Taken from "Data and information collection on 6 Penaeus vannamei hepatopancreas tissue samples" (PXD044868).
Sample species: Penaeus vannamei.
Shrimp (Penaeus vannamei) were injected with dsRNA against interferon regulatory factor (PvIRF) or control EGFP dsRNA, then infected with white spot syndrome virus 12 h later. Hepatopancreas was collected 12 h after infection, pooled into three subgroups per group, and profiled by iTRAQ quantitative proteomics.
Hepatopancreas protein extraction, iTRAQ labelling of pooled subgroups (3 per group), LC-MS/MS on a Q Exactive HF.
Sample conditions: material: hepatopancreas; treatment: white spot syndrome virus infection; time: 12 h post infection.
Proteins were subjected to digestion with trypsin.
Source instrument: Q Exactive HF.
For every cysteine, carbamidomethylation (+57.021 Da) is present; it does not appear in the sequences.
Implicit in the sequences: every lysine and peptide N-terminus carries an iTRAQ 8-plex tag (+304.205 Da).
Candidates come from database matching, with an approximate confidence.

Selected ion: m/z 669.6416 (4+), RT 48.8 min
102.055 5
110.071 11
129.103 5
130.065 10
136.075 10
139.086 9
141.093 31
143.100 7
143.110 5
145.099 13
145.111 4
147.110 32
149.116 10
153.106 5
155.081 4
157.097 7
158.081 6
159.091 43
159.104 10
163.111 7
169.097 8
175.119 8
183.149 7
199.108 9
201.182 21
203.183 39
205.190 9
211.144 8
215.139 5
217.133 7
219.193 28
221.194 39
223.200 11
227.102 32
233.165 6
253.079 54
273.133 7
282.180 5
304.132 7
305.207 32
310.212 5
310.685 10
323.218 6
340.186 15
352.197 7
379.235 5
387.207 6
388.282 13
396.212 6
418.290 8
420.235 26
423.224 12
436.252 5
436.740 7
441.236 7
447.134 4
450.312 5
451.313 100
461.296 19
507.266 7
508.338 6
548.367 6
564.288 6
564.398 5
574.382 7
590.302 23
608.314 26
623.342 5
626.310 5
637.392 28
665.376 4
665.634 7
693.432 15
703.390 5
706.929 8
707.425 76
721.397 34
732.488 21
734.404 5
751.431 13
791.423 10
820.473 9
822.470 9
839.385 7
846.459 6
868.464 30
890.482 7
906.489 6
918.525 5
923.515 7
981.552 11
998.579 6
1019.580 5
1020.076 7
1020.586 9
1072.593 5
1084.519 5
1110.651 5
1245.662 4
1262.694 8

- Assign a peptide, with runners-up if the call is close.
  1. DSTLFIKPELTANWK | almost certain, 99%

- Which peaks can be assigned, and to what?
  451.31: y1 +K | 637.39: y2 +W | 751.43: y3 +N | 822.47: y4 +A | 923.52: y5 +T | 1262.69: y8 +PEL | 420.24: b1 +D | 507.27: b2 +S | 608.31: b3 +T | 721.40: b4 +L | 868.46: b5 +F | 981.55: b6 +I | 707.43: b7++ +K | 820.47: b9++ +PE | 1020.08: b13++ | 310.69: y2-NH3++ | 734.40: y3-NH3 | 906.49: y5-NH3 | 1019.58: y6-NH3 | 1245.66: y8-NH3 | 623.34: y8-NH3++ | 590.30: b3-H2O | 703.39: b4-H2O | 918.53: b11-H2O++ | 665.38: p-NH3++++ | 340.19: int(PEL) | 626.31: int(PELTAN) | 102.06: immonium E | 159.09: immonium W | 1020.59: b13++ isotope

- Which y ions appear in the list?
  y1, y2, y3, y4, y5 and y8.

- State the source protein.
  Beta-1,3-glucan binding protein (C7M84_006199, A0A423TFV7), residues 103 to 117; the same sequence is also encoded elsewhere (other genes: 2).

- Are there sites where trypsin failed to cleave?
  Zero.